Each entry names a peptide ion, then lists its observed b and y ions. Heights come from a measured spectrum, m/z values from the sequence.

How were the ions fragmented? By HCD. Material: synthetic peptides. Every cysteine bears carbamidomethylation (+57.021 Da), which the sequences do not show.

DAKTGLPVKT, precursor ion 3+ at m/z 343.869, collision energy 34
[120.066, 5%] = y1, [187.071, 10%] = b2
[222.644, 96%] = y4^2+, [248.160, 100%] = y2
[315.166, 9%] = b3, [347.229, 23%] = y3
[416.214, 3%] = b4, [444.282, 46%] = y4
[473.235, 59%] = b5, [586.320, 6%] = b6

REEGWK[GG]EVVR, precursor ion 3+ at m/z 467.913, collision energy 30
[175.119, 17%] = y1, [274.187, 15%] = y2
[286.151, 4%] = b2, [329.651, 1%] = b5^2+
[372.722, 12%] = y5^2+, [373.256, 32%] = y3
[415.194, 9%] = b3, [450.720, 10%] = b6^2+
[465.761, 4%] = y6^2+, [472.215, 27%] = b4
[494.272, 1%] = y7^2+, [502.298, 100%] = y4
[515.241, 2%] = b7^2+, [564.775, 2%] = b8^2+
[614.309, 2%] = b9^2+, [658.294, 40%] = b5
[744.436, 19%] = y5, [900.432, 2%] = b6
[1029.475, 1%] = b7

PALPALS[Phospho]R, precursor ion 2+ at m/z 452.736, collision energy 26
[169.097, 100%] = b2, [175.119, 3%] = y1
[282.181, 77%] = b3, [312.149, 3%] = y5^2+
[368.691, 2%] = y6^2+, [379.234, 2%] = b4
[450.271, 2%] = b5, [526.238, 2%] = y4
[623.291, 46%] = y5, [736.375, 10%] = y6
[807.412, 6%] = y7

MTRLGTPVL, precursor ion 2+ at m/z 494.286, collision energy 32
[132.102, 31%] = y1, [231.170, 3%] = y2
[233.095, 2%] = b2, [328.223, 13%] = y3
[330.679, 5%] = b6^2+, [379.205, 56%] = b7^2+
[389.197, 5%] = b3, [428.739, 3%] = b8^2+
[502.281, 2%] = b4, [559.302, 6%] = b5
[660.350, 100%] = b6, [755.477, 3%] = y7
[757.403, 2%] = b7, [856.471, 39%] = b8

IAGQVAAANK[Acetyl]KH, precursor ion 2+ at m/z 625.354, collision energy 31
[156.077, 22%] = y1, [185.128, 26%] = b2
[242.150, 6%] = b3, [284.172, 8%] = y2
[370.208, 31%] = b4, [391.219, 6%] = y7^2+
[440.754, 8%] = y8^2+, [454.277, 6%] = y3
[469.277, 12%] = b5, [504.783, 5%] = y9^2+
[533.294, 42%] = y10^2+, [540.314, 2%] = b6
[568.320, 12%] = y4, [568.812, 28%] = y11^2+
[611.351, 2%] = b7, [639.357, 27%] = y5
[710.394, 40%] = y6, [781.432, 100%] = y7
[880.500, 49%] = y8, [1065.580, 19%] = y10
[1136.617, 5%] = y11

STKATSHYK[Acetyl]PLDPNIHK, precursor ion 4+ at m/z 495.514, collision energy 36
[147.113, 17%] = y1, [189.087, 11%] = b2
[284.172, 36%] = y2, [304.679, 67%] = y5^2+
[357.182, 10%] = b7^2+, [388.219, 5%] = b4
[397.256, 13%] = y3, [438.714, 3%] = b8^2+
[489.267, 4%] = b5, [511.299, 25%] = y4
[523.767, 100%] = b9^2+, [572.293, 15%] = b10^2+
[608.352, 71%] = y5, [686.349, 10%] = b12^2+
[713.358, 12%] = b7, [723.378, 15%] = y6
[876.421, 12%] = b8, [933.515, 5%] = y8
[1046.526, 16%] = b9

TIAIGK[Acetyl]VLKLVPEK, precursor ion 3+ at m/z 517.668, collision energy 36
[147.113, 21%] = y1, [215.139, 33%] = b2
[276.155, 10%] = y2, [286.176, 9%] = b3
[373.208, 100%] = y3, [472.277, 11%] = y4
[548.360, 5%] = y9^2+, [576.871, 35%] = y10^2+
[585.361, 6%] = y5, [633.413, 14%] = y11^2+
[668.932, 27%] = y12^2+, [713.456, 10%] = y6
[826.540, 21%] = y7, [925.608, 17%] = y8
[1095.714, 1%] = y9, [1152.735, 19%] = y10

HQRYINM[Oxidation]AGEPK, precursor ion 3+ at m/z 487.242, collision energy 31
[147.113, 15%] = y1, [211.617, 3%] = b3^2+
[244.166, 100%] = y2, [266.125, 6%] = b2
[293.148, 5%] = b4^2+, [349.690, 6%] = b5^2+
[406.712, 20%] = b6^2+, [422.226, 3%] = b3
[430.230, 6%] = y4, [480.229, 28%] = b7^2+
[501.267, 7%] = y5, [515.748, 17%] = b8^2+
[544.259, 28%] = b9^2+, [585.289, 4%] = b4
[597.800, 5%] = y10^2+, [608.780, 44%] = b10^2+
[648.302, 2%] = y6, [657.306, 2%] = b11^2+
[661.830, 15%] = y11^2+, [698.373, 9%] = b5
[762.345, 2%] = y7, [812.416, 7%] = b6
[959.452, 1%] = b7, [1087.510, 2%] = b9

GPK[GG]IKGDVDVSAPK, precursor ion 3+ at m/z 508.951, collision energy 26
[147.113, 10%] = y1, [155.081, 12%] = b2
[244.166, 68%] = y2, [315.203, 12%] = y3
[319.703, 10%] = b5^2+, [348.214, 5%] = b6^2+
[358.203, 10%] = y7^2+, [397.219, 49%] = b3
[402.235, 51%] = y4, [405.727, 46%] = b7^2+
[444.227, 5%] = y9^2+, [455.261, 37%] = b8^2+
[501.303, 61%] = y5, [508.275, 54%] = y10^2+
[510.303, 54%] = b4, [512.775, 76%] = b9^2+
[562.309, 32%] = b10^2+, [564.817, 63%] = y11^2+
[605.825, 17%] = b11^2+, [616.330, 100%] = y6
[638.398, 10%] = b5, [641.344, 37%] = b12^2+
[685.886, 93%] = y12^2+, [689.870, 2%] = b13^2+
[695.420, 5%] = b6, [715.398, 34%] = y7
[734.412, 15%] = y13^2+, [810.447, 15%] = b7
[830.425, 7%] = y8, [887.447, 41%] = y9
[909.515, 7%] = b8, [1015.542, 2%] = y10
[1024.542, 10%] = b9

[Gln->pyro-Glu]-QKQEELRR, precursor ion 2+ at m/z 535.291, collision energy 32
[175.119, 100%] = y1, [240.134, 39%] = b2
[287.177, 9%] = y4^2+, [368.193, 13%] = b3
[415.728, 21%] = y6^2+, [444.304, 20%] = y3
[497.235, 20%] = b4, [573.347, 28%] = y4
[626.278, 14%] = b5, [702.389, 8%] = y5
[895.463, 50%] = b7

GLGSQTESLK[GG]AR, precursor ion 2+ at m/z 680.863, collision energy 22
[171.113, 11%] = b2, [175.119, 16%] = y1
[228.134, 7%] = b3, [246.156, 25%] = y2
[315.166, 11%] = b4, [443.225, 15%] = b5
[488.294, 32%] = y3, [544.273, 13%] = b6
[567.299, 25%] = y9^2+, [595.810, 100%] = y10^2+
[601.378, 17%] = y4, [652.352, 12%] = y11^2+
[673.315, 18%] = b7, [688.410, 51%] = y5
[817.453, 47%] = y6, [873.431, 9%] = b9
[918.500, 82%] = y7, [1046.559, 28%] = y8
[1115.569, 23%] = b10, [1186.606, 14%] = b11
[1190.612, 17%] = y10

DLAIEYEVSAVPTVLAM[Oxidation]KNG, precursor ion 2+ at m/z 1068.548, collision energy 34
[229.118, 49%] = b2, [300.155, 100%] = b3
[318.177, 21%] = y3, [413.239, 25%] = b4
[465.213, 19%] = y4, [536.250, 24%] = y5
[542.282, 25%] = b5, [649.334, 22%] = y6
[705.345, 18%] = b6, [748.402, 7%] = y7
[834.388, 14%] = b7, [849.450, 2%] = y8
[933.456, 9%] = b8, [946.503, 62%] = y9
[1020.488, 2%] = b9, [1045.571, 12%] = y10
[1091.526, 1%] = b10, [1116.608, 8%] = y11
[1203.640, 14%] = y12, [1302.709, 6%] = y13
[1431.751, 1%] = y14

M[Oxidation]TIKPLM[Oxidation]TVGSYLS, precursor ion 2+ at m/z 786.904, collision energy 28
[219.134, 62%] = y2, [249.090, 60%] = b2
[362.174, 50%] = b3, [382.197, 17%] = y3
[424.224, 12%] = b7^2+, [474.748, 74%] = b8^2+
[490.269, 14%] = b4, [524.282, 74%] = b9^2+
[526.251, 10%] = y5, [552.793, 100%] = b10^2+
[596.309, 90%] = b11^2+, [625.319, 12%] = y6
[677.841, 19%] = b12^2+, [700.406, 14%] = b6
[734.383, 14%] = b13^2+, [847.442, 26%] = b7
[948.489, 31%] = b8, [1047.558, 57%] = b9
[1083.539, 7%] = y10, [1104.579, 24%] = b10
[1191.611, 40%] = b11, [1211.634, 7%] = y11
[1354.675, 33%] = b12

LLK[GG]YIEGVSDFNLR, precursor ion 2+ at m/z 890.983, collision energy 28
[175.119, 14%] = y1, [227.175, 5%] = b2
[288.203, 4%] = y2, [402.246, 9%] = y3
[469.313, 77%] = b3, [549.314, 20%] = y4
[632.377, 34%] = b4, [664.341, 10%] = y5
[745.461, 25%] = b5, [751.373, 58%] = y6
[777.899, 58%] = y12^2+, [834.441, 17%] = y13^2+
[850.442, 12%] = y7, [874.503, 19%] = b6
[907.463, 86%] = y8, [931.525, 5%] = b7
[1030.593, 16%] = b8, [1036.506, 100%] = y9
[1149.590, 86%] = y10, [1312.653, 97%] = y11
[1554.791, 7%] = y12